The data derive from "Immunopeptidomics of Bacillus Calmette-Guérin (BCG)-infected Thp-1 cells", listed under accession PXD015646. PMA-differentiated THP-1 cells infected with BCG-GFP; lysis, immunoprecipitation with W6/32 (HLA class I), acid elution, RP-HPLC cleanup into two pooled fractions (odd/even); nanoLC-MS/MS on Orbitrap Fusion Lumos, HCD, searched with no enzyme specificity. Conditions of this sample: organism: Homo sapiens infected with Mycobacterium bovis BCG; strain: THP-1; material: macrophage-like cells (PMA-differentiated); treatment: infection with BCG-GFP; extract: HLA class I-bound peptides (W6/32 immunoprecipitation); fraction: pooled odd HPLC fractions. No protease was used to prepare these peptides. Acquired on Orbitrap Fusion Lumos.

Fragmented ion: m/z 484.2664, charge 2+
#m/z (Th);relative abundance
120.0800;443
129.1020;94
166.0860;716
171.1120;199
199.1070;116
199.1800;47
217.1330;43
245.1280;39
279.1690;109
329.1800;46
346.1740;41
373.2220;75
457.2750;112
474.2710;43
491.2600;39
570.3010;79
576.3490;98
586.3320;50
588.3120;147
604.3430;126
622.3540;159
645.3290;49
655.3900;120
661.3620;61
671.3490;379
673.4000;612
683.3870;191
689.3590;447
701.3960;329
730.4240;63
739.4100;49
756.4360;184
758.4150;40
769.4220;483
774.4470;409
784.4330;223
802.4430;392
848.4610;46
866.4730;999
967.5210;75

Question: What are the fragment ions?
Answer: y1 (166.0860); y2 (279.1690); y6 (622.3540); y7 (769.4220); y8 (866.4730); b2 (199.1070); b3 (346.1740); b4 (474.2710); b6 (588.3120); b7 (689.3590); b8 (802.4430); y6-H2O (604.3430); y8-H2O (848.4610); b6-H2O (570.3010); b7-H2O (671.3490); b8-H2O (784.4330); a2 (171.1120); a7 (661.3620); a8 (774.4470); p (967.5210); int. PF-CO (217.1330); int. PF (245.1280); int. GGTL (329.1800); int. PFK (373.2220); imm F (120.0800)

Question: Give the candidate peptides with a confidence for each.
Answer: {"TPFKGGTLF": "99%"}